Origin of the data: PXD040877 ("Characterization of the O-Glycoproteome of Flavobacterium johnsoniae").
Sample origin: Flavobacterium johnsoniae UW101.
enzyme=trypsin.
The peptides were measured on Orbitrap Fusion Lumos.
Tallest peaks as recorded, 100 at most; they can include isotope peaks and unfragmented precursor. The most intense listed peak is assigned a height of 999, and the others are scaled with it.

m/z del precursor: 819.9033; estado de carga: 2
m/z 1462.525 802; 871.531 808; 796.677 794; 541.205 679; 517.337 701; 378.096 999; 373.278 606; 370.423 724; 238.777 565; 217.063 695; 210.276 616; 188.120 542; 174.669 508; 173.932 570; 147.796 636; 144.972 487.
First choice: M[+15.9949]DDYNIAIQDAILK
ID confidence: 0.60
Neutral mass: 1637.792 Da
Ions assigned: 373.28 y3 +ILK; 871.53 y8; 378.10 b3 +M[+15.9949]DD